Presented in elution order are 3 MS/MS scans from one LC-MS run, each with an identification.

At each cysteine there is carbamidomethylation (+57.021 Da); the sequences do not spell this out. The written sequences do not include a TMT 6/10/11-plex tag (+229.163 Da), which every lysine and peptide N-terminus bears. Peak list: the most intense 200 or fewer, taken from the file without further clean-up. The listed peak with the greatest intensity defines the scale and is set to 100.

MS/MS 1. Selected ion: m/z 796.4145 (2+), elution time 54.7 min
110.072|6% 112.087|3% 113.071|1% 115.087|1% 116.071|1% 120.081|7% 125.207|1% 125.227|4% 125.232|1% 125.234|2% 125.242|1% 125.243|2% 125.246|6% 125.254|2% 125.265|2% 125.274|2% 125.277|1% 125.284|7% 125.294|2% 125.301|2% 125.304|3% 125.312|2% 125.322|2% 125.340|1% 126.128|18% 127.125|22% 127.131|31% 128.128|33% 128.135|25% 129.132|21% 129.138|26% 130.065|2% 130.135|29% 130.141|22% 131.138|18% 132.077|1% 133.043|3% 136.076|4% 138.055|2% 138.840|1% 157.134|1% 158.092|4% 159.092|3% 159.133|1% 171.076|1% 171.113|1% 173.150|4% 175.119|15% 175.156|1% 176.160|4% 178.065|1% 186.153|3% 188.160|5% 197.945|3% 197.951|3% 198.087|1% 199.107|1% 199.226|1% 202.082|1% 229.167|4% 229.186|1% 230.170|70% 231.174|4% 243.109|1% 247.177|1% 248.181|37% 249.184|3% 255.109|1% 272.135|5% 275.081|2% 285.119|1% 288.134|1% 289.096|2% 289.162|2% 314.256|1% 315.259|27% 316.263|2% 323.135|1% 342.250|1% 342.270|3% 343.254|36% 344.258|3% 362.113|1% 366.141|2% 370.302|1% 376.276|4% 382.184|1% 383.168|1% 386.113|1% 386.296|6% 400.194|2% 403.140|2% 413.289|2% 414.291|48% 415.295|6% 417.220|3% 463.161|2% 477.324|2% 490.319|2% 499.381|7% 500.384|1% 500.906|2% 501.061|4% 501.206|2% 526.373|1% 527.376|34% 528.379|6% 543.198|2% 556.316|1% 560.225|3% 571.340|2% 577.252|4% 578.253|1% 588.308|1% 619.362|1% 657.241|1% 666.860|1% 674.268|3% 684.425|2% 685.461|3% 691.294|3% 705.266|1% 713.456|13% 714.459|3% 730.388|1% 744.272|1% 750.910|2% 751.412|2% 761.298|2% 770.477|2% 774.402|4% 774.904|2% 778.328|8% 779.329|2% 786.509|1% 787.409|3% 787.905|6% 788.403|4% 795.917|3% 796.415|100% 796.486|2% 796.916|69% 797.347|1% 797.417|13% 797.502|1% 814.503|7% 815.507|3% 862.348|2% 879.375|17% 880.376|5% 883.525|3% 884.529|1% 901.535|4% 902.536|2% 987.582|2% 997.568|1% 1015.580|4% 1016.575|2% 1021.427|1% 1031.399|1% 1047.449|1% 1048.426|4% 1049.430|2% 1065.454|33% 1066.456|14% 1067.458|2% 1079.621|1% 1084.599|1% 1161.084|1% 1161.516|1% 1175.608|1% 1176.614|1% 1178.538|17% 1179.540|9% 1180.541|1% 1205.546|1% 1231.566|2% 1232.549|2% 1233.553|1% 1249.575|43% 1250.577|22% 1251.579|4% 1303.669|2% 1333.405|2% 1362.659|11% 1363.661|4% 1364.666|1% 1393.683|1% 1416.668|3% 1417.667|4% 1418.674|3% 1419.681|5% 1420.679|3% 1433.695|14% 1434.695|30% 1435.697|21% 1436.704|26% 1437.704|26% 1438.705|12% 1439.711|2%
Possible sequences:
#1 IAIWTSNCQNR - 99%
Explained intensity: 72%; Neutral mass: 1590.814 Da
Matched peaks: 796.415 [prec++], 230.170 [intact tag], 796.916 [prec++ isotope], 414.291 [b(2)], 1249.575 [y(10)], 343.254 [b(1)], 527.376 [b(3)], 128.128 [tag reporter], 1065.454 [y(8)], 127.131 [tag reporter], 130.135 [tag reporter], 315.259 [a(1)], 129.138 [tag reporter], 128.135 [tag reporter], 1250.577 [y(10) isotope], 130.141 [tag reporter], 127.125 [tag reporter], 129.132 [tag reporter], 126.128 [tag reporter], 131.138 [tag reporter], 879.375 [y(7)], 1178.538 [y(9)], 175.119 [y(1)], 1066.456 [y(8) isotope], 797.417 [prec++ 2nd isotope], 713.456 [b(4)], 1179.540 [y(9) isotope], 778.328 [y(6)], 814.503 [b(5)], 499.381 [a(3)], 415.295 [b(2) isotope], 528.379 [b(3) isotope], 386.296 [a(2)], 787.905 [prec-NH3++], 272.135 [y(2)-NH3], 880.376 [y(7) isotope], 1048.426 [y(8)-NH3], 231.174 [intact tag isotope], 1015.580 [b(7)], 577.252 [y(4)], 788.403 [prec-NH3++ isotope], 1251.579 [y(10) 2nd isotope], 901.535 [b(6)], 158.092 [y(1)-NH3], 787.409 [prec-H2O++], 344.258 [b(1) isotope], 159.092 [immonium W], 685.461 [a(4)], 691.294 [y(5)], 714.459 [b(4) isotope], 133.043 [immonium C(cam)], 674.268 [y(5)-NH3], 883.525 [b(6)-H2O], 560.225 [y(4)-NH3], 417.220 [y(3)], 815.507 [b(5) isotope], 112.087 [immonium R-NH3], 289.162 [y(2)], 316.263 [a(1) isotope], 400.194 [y(3)-NH3], 1231.566 [y(10)-H2O], 761.298 [y(6)-NH3], 1232.549 [y(10)-NH3], 1067.458 [y(8) 2nd isotope], 902.536 [b(6) isotope], 1049.430 [y(8)-NH3 isotope], 1016.575 [b(7) isotope], 1303.669 [b(9)], 403.140 [int. NCQ], 275.081 [int. NC], 862.348 [y(7)-NH3], 779.329 [y(6) isotope], 289.096 [int. CQ], 463.161 [int. TSNC], 987.582 [a(7)], 1233.553 [y(10)-NH3 isotope], 1175.608 [b(8)], 1180.541 [y(9) 2nd isotope], 1047.449 [y(8)-H2O], 288.134 [int. WT], 243.109 [int. QN], 786.509 [a(5)], 500.384 [a(3) isotope], 578.253 [y(4) isotope], 202.082 [int. SN], 1161.516 [y(9)-NH3], 997.568 [b(7)-H2O], 1176.614 [b(8) isotope], 884.529 [b(6)-H2O isotope], 362.113 [int. SNC]

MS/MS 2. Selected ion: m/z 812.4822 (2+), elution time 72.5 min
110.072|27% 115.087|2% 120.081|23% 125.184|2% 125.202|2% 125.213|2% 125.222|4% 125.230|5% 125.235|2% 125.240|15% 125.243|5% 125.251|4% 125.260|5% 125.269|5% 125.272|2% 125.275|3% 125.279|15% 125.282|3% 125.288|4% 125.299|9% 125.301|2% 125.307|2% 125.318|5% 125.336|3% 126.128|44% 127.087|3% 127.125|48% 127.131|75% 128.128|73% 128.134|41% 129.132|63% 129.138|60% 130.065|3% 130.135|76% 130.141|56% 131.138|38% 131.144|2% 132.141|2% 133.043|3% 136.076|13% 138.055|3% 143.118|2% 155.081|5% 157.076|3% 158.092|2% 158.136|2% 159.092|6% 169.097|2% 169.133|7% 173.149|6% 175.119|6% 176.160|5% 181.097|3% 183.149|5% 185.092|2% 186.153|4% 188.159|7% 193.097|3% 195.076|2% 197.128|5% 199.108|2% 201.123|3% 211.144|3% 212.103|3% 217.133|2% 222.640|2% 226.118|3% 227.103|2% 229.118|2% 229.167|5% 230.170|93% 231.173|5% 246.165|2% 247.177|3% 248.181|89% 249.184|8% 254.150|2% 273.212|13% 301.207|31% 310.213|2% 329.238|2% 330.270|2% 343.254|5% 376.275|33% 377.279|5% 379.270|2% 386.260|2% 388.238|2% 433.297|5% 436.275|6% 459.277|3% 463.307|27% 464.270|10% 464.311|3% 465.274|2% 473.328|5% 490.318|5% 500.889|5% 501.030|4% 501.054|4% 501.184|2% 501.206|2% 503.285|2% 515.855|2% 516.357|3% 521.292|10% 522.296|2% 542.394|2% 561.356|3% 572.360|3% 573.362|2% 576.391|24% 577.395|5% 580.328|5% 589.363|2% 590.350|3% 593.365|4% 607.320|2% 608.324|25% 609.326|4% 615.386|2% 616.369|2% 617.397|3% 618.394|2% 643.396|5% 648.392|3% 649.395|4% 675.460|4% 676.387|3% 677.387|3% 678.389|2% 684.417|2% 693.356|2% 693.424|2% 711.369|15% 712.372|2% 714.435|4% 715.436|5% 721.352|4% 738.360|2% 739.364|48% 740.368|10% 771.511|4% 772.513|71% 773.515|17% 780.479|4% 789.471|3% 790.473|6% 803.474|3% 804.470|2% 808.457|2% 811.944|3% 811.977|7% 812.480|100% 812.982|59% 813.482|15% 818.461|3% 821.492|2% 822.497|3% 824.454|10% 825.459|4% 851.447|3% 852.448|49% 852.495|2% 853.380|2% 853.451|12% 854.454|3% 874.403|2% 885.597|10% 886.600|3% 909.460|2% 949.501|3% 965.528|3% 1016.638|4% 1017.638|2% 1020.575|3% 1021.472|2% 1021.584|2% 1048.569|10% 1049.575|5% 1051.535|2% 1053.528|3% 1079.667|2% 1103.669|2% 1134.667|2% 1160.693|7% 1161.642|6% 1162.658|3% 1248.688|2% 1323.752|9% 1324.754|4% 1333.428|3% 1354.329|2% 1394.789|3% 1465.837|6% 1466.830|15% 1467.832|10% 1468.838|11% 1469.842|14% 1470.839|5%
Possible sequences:
#1 AYGSMLPVLSK - 99%
Explained intensity: 70%; Neutral mass: 1622.950 Da
Matched peaks: 812.480 [prec++], 230.170 [intact tag], 130.135 [tag reporter], 127.131 [tag reporter], 128.128 [tag reporter], 772.513 [y(5)], 129.132 [tag reporter], 129.138 [tag reporter], 812.982 [prec++ isotope], 130.141 [tag reporter], 852.448 [b(6)], 739.364 [b(5)], 127.125 [tag reporter], 126.128 [tag reporter], 128.134 [tag reporter], 131.138 [tag reporter], 376.275 [y(1)], 301.207 [b(1)], 463.307 [y(2)], 608.324 [b(4)], 576.391 [y(3)], 773.515 [y(5) isotope], 813.482 [prec++ 2nd isotope], 711.369 [a(5)], 273.212 [a(1)], 136.076 [immonium Y], 853.451 [b(6) isotope], 464.270 [b(2)], 1048.569 [b(8)], 740.368 [b(5) isotope], 824.454 [a(6)], 521.292 [b(3)], 885.597 [y(6)], 1323.752 [y(10)], 169.133 [int. PV-CO], 1160.693 [y(9)], 436.275 [a(2)], 1161.642 [b(9)], 577.395 [y(3) isotope], 231.173 [intact tag isotope], 580.328 [a(4)], 197.128 [int. PV], 1049.575 [b(8) isotope], 183.149 [int. LP-CO], 377.279 [y(1) isotope], 825.459 [a(6) isotope], 721.352 [b(5)-H2O], 675.460 [y(4)], 1324.754 [y(10) isotope], 609.326 [b(4) isotope], 1016.638 [y(7)], 803.474 [prec-H2O++], 886.600 [y(6) isotope], 211.144 [int. LP], 1020.575 [a(8)], 949.501 [b(7)], 854.454 [b(6) 2nd isotope], 464.311 [y(2) isotope], 201.123 [int. LS], 712.372 [a(5) isotope], 1021.584 [a(8) isotope], 1248.688 [b(10)], 131.144 [tag reporter], 1103.669 [y(8)], 132.141 [tag reporter isotope], 522.296 [b(3) isotope], 503.285 [b(3)-H2O], 1017.638 [y(7) isotope], 465.274 [b(2) isotope], 310.213 [int. LPV]

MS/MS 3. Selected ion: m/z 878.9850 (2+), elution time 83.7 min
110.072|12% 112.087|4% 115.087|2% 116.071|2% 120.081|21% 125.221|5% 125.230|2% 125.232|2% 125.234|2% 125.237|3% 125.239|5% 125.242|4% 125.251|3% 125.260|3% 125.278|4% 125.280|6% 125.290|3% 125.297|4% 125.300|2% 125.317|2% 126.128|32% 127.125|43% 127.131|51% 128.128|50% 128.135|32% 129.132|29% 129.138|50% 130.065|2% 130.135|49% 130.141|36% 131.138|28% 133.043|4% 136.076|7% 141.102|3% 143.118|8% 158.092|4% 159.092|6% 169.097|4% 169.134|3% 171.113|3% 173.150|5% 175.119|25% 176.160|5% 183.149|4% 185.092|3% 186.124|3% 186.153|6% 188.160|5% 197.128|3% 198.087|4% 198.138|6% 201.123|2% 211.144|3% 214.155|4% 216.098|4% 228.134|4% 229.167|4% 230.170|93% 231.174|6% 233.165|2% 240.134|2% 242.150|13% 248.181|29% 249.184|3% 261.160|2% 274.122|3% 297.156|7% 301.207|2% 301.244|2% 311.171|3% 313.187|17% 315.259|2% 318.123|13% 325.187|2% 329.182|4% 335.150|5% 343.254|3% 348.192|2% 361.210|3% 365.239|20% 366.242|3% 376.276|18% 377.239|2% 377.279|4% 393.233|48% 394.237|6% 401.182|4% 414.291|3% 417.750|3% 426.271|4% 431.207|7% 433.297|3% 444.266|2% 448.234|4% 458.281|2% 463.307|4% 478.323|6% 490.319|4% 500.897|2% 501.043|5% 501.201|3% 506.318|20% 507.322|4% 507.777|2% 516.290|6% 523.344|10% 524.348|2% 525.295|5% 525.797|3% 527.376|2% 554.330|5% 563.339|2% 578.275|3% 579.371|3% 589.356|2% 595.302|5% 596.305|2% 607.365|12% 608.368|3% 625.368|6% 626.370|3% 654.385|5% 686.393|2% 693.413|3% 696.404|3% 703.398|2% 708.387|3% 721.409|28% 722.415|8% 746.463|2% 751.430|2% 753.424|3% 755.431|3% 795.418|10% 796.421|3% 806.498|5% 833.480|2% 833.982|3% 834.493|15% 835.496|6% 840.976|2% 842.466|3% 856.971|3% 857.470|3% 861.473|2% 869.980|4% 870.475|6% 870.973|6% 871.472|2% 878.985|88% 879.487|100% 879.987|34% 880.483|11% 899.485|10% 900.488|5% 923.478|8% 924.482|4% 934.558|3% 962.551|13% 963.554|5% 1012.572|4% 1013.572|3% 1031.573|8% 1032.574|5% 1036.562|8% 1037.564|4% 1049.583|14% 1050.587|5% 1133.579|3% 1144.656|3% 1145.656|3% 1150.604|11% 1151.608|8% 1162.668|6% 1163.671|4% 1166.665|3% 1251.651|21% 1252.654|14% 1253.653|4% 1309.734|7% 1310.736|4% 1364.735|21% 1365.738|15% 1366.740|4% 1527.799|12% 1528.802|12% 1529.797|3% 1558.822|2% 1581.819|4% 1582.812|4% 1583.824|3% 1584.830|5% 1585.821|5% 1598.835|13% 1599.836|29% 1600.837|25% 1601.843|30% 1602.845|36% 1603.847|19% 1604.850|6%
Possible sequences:
#1 YLTNLQSLFLCR - 99%
Explained intensity: 69%; Neutral mass: 1755.955 Da
Matched peaks: 879.487 [prec++ isotope], 230.170 [intact tag], 878.985 [prec++], 127.131 [tag reporter], 129.138 [tag reporter], 128.128 [tag reporter], 130.135 [tag reporter], 393.233 [b(1)], 127.125 [tag reporter], 130.141 [tag reporter], 879.987 [prec++ 2nd isotope], 126.128 [tag reporter], 128.135 [tag reporter], 129.132 [tag reporter], 131.138 [tag reporter], 721.409 [b(4)], 175.119 [y(1)], 1251.651 [y(10)], 1364.735 [y(11)], 120.081 [immonium F], 365.239 [a(1)], 506.318 [b(2)], 834.493 [b(5)], 1365.738 [y(11) isotope], 1049.583 [b(7)], 1252.654 [y(10) isotope], 962.551 [b(6)], 242.150 [int. LQ], 318.123 [y(2)-NH3], 607.365 [b(3)], 880.483 [prec++ 3rd isotope], 1150.604 [y(9)], 795.418 [y(6)], 923.478 [y(7)], 1031.573 [b(7)-H2O], 722.415 [b(4) isotope], 1151.608 [y(9) isotope], 1036.562 [y(8)], 136.076 [immonium Y], 1309.734 [b(9)], 431.207 [y(3)-NH3], 1162.668 [b(8)], 478.323 [a(2)], 394.237 [b(1) isotope], 870.475 [prec-NH3++], 835.496 [b(5) isotope], 231.174 [intact tag isotope], 870.973 [prec-NH3++ isotope], 963.554 [b(6) isotope], 1050.587 [b(7) isotope], 1032.574 [b(7)-H2O isotope], 595.302 [y(4)], 806.498 [a(5)], 335.150 [y(2)], 329.182 [int. LTN], 1366.740 [y(11) 2nd isotope], 214.155 [int. LQ-CO], 112.087 [immonium R-NH3], 1037.564 [y(8) isotope], 924.482 [y(7) isotope], 158.092 [y(1)-NH3], 1253.653 [y(10) 2nd isotope], 869.980 [prec-H2O++], 198.087 [int. TN-H2O], 228.134 [int. NL], 507.322 [b(2) isotope], 133.043 [immonium C(cam)], 1163.671 [b(8) isotope], 448.234 [y(3)], 1310.736 [b(9) isotope], 216.098 [int. TN], 1144.656 [b(8)-H2O], 578.275 [y(4)-NH3], 274.122 [int. LC], 693.413 [a(4)], 708.387 [y(5)], 311.171 [int. LTN-H2O], 608.368 [b(3) isotope], 1145.656 [b(8)-H2O isotope], 934.558 [a(6)], 366.242 [a(1) isotope], 1133.579 [y(9)-NH3], 579.371 [a(3)], 796.421 [y(6) isotope], 233.165 [int. LF-CO], 871.472 [prec-NH3++ 2nd isotope], 348.192 [int. SLF], 589.356 [b(3)-H2O], 261.160 [int. LF], 703.398 [b(4)-H2O], 201.123 [int. SL], 596.305 [y(4) isotope]

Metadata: The sample comes from Gadus morhua. Juvenile male Atlantic cod were injected with the Ppar agonists WY-14,643 or GW501516 at low and high dose, or with solvent control. Liver proteomics with TMT 10-plex labelling was used to study effects on lipid metabolism. Conditions of this sample: material: liver. enzyme=trypsin. Mass spectrometer: Q Exactive. Fragmentation method: HCD.